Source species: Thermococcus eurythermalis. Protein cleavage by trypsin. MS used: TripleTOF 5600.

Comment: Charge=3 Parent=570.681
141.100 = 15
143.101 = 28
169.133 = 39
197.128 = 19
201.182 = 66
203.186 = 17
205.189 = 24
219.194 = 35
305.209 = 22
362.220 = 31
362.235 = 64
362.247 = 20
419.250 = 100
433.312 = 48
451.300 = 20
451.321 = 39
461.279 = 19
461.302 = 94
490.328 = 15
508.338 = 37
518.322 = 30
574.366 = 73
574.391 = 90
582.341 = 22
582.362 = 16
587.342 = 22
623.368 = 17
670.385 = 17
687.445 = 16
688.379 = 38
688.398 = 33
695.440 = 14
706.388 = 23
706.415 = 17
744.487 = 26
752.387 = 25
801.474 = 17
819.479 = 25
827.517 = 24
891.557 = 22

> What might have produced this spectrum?
[+304.2054]-NVSTLPVLMK[+304.2054]
Reliability: 99%

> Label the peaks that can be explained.
tag ion (305.209); b1 (419.250); y1-H2O (433.312); y1 (451.321); a2 (490.328); b2 (518.322); y2 (582.362); b3-H2O (587.342); b4-H2O (688.398); y3 (695.440); b4 (706.415); b5-H2O (801.474); b5 (819.479); y5 (891.557)

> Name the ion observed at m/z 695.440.
The m/z 695.440 peak is y3, meaning the last 3 residues (LMK), charge 1+.

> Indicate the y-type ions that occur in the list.
y1, y2, y3 and y5.

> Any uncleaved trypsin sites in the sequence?
No.

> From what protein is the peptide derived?
CRISPR-associated protein (TEU_10790, A0A097QWC8), residues 39 to 48.